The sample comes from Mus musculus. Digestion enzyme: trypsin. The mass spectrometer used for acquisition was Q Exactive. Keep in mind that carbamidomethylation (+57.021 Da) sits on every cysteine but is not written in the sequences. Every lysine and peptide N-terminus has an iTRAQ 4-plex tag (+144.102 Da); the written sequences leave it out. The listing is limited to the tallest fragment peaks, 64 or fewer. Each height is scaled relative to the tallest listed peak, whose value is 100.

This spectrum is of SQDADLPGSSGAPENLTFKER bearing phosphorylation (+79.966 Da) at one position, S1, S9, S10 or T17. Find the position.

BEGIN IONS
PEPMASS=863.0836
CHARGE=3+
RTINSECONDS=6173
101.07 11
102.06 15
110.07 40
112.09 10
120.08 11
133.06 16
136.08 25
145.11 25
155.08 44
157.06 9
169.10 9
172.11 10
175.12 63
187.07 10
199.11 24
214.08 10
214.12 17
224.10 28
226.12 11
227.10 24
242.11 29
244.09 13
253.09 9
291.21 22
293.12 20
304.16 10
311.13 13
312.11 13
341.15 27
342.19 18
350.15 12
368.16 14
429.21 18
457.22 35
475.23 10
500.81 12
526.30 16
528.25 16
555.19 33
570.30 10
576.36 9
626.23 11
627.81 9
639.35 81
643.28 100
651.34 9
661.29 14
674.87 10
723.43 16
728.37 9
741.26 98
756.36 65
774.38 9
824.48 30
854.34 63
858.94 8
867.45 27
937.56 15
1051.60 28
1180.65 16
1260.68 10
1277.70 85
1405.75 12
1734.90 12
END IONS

Compatible with b3 at 555.19, b5 at 741.26 and b6 at 854.34: S1. Not compatible: S9. Take b3 at 555.19, b5 at 741.26 and b6 at 854.34: this evidence fits S1 and not S10. For y9++ at 639.35, b5 at 741.26 and y9 at 1277.70, S1 gives a match and placement on T17 gives none. Modification site S1, peptide S(ph)QDADLPGSSGAPENLTFKER.

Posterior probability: 99%
What each peak is:
643.28	b5-H3PO4
741.26	b5
1277.70	y9
639.35	y9++
756.36	b6-H3PO4
175.12	y1
854.34	b6
155.08	PG internal
457.22	b3-H3PO4
555.19	b3
824.48	y5
242.11	PGS internal
1051.60	y7
224.10	PGS-H2O internal
867.45	y15++
341.15	PEN internal
145.11	tag ion
227.10	PE internal
199.11	PE-CO internal
342.19	b2-H3PO4
1180.65	y8
723.43	y4
526.30	y7++
528.25	b4-H3PO4
102.06	immonium E
937.56	y6
312.11	b1
244.09	QD internal
1405.75	y11
626.23	b4
226.12	GAP internal
120.08	immonium F
101.07	immonium Q
674.87	y10++
1260.68	y9-NH3
304.16	y2
187.07	DA internal
112.09	immonium R-NH3
576.36	y3
169.10	AP internal
858.94	y15-NH3++